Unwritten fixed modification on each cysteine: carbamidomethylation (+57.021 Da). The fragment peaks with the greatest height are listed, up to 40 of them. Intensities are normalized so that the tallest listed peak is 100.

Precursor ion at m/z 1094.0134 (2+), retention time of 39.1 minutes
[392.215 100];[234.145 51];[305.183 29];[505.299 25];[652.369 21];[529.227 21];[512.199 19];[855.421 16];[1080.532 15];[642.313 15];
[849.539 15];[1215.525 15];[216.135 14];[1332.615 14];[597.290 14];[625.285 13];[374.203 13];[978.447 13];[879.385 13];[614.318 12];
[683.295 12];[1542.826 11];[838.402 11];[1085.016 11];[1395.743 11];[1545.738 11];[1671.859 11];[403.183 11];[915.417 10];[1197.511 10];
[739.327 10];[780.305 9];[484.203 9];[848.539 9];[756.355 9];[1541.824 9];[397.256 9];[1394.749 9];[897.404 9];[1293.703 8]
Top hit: LGEDNINVVEGNEQFISASK with an aluminium ion in place of three protons (+23.958 Da) (unlocalised)
Match probability: 0.90
Observed mass: 2186.012 Da
Assignments: 216.135 -> y2-H2O, 234.145 -> y2, 305.183 -> y3, 374.203 -> y4-H2O, 392.215 -> y4, 505.299 -> y5, 512.199 -> b5-NH3, 529.227 -> b5, 614.318 -> a6, 625.285 -> b6-NH3, 642.313 -> b6, 652.369 -> y6, 739.327 -> b7-NH3, 756.355 -> b7, 838.402 -> b8-NH3, 855.421 -> b8, 1080.532 -> y10, 1085.016 -> precursor-H2O 2+, 1215.525 -> y11-H2O, 1332.615 -> y12

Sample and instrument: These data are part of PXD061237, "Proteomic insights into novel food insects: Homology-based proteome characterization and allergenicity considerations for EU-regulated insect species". Sample conditions: material: dried whole insect powder. Protein cleavage by trypsin. Spectra were acquired on Q Exactive HF.